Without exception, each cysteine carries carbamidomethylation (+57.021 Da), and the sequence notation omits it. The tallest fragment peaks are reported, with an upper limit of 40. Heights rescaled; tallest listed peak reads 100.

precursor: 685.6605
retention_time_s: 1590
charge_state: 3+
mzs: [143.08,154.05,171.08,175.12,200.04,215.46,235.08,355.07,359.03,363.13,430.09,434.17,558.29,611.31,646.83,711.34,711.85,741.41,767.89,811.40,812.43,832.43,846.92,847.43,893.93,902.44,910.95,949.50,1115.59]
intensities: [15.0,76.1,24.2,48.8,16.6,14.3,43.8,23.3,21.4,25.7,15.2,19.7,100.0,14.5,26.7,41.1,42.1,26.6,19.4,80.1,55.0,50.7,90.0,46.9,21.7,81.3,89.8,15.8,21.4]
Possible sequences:
- SM[Oxidation]QASLEAASNHATSLQHR - 0.99
Mods: oxidation on M2
Molecular formula: C82H135N29O31S
Calculated mass: 2053.9600 Da
Precursor error: -0.1 ppm
Intensity explained: 61%
Bond coverage: 11 of 18
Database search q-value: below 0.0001
Organism: Nasonia vitripennis
Observed mass: 2053.960 Da
Residues whose order the peaks leave open: S1-M2, A9-N11, T14-H18
Ions assigned:
143.08 → internal AA
171.08 → b2-CH4SO
175.12 → y1
235.08 → b2
363.13 → b3
434.17 → b4
611.31 → y11++
646.83 → y12++
711.34 → y13++
741.41 → y6
767.89 → y14++
811.40 → y15++
812.43 → y7
846.92 → y16++
902.44 → y17-NH3++
910.95 → y17++
949.50 → y8

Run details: The origin of the sample is Nasonia vitripennis. The digestion used trypsin. Mass spectrometer used: Q Exactive HF.